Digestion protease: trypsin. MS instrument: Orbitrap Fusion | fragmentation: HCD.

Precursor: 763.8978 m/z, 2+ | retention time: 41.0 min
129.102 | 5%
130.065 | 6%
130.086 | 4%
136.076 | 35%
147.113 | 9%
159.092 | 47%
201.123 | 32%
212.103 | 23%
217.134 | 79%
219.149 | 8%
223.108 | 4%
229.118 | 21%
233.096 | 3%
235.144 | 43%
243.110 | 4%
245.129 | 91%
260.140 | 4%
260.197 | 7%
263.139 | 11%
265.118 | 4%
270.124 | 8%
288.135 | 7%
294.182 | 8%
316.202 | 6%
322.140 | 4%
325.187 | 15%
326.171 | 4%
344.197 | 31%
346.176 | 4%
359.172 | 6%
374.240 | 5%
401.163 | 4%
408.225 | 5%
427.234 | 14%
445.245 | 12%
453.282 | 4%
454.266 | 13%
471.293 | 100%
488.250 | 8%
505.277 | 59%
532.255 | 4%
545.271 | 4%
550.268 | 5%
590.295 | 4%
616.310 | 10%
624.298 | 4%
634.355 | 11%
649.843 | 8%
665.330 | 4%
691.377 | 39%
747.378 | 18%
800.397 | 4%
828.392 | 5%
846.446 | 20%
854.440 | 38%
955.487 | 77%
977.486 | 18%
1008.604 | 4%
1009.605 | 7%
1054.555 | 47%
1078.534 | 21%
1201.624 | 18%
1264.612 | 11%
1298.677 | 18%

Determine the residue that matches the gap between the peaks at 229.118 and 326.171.
The gap amounts to 97.053; the matching residue is proline (P) at residue mass 97.053.

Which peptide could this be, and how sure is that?
#1 VEPFVTYGYPNLK - 99%

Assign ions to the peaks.
- 147.11: y1
- 260.20: y2
- 374.24: y3
- 471.29: y4
- 634.36: y5
- 691.38: y6
- 854.44: y7
- 955.49: y8
- 1054.56: y9
- 1201.62: y10
- 1298.68: y11
- 649.84: y11^2+
- 229.12: b2
- 326.17: b3
- 129.10: y1-H2O
- 130.09: y1-NH3
- 453.28: y4-H2O
- 454.27: y4-NH3
- 201.12: a2
- 212.10: int. PN
- 217.13: int. PF-CO
- 245.13: int. PF
- 265.12: int. TY
- 322.14: int. TYG
- 325.19: int. PNL
- 344.20: int. PFV
- 445.25: int. PFVT
- 488.25: int. YPNL
- 665.33: int. PFVTYG
- 136.08: imm Y

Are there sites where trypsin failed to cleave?
Missed cleavages: none.

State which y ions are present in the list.
y1, y2, y3, y4, y5, y6, y7, y8, y9, y10 and y11.

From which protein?
Uncharacterized protein (BVRB_2g044840, A0A0J8BDD7, Beta vulgaris), residues 132 to 144.